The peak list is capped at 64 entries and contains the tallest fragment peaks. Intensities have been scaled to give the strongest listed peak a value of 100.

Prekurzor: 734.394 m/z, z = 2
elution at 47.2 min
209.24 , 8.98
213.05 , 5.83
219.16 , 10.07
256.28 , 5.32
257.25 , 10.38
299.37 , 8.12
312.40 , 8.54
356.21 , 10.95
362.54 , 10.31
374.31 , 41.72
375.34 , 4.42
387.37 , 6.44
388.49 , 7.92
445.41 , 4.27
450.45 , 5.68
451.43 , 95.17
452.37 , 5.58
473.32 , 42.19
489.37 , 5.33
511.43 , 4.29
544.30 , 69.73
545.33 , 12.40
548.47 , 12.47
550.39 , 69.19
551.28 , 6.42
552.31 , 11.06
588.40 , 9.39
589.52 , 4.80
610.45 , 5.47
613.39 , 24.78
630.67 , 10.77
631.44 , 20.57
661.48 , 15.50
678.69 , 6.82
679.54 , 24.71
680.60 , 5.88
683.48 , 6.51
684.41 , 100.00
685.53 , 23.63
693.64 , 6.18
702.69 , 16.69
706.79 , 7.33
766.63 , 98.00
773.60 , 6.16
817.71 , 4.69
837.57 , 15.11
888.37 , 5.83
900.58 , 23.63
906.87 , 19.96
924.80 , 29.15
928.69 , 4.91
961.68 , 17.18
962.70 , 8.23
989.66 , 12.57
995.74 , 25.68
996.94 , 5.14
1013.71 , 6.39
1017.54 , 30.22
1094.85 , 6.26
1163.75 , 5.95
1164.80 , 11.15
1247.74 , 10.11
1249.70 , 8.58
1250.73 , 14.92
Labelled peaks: 356.21 (b3-H2O), 374.31 (b3), 375.34 (b3 iso1), 445.41 (a4), 451.43 (y1), 452.37 (y1 iso1), 473.32 (b4), 489.37 (y7-H2O^2), 544.30 (b5), 545.33 (b5 iso1), 550.39 (y2), 551.28 (y2 iso1), 613.39 (b6-H2O), 631.44 (b6), 661.48 (y3-H2O), 679.54 (y3), 680.60 (y3 iso1), 684.41 (b7-H2O), 685.53 (b7-H2O iso1), 766.63 (y4), 837.57 (y5), 900.58 (b9-H2O), 995.74 (y7), 996.94 (y7 iso1), 1017.54 (b10), 1094.85 (y8)
Candidates: {"(+42.01)-TTEVASASEVK(+304.21)": "99%"}
Mods: acetylation on the N-terminus and an iTRAQ 8-plex tag on K11
Theoretical neutral mass: 1466.7771 Da
Matched intensity: 69%
Bond coverage: 8 of 10
Precursor neutral mass: 1466.773 Da
Residues the ladder does not order: T1-E3

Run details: The origin of the sample is Rattus rattus. The sample: material: INS-1E insulinoma cells; strain: INS-1E. The proteins had been digested by trypsin. Instrument used: LTQ Orbitrap Velos. Fragmentation used: CID. The fragment scans are low resolution (about ±0.5 m/z).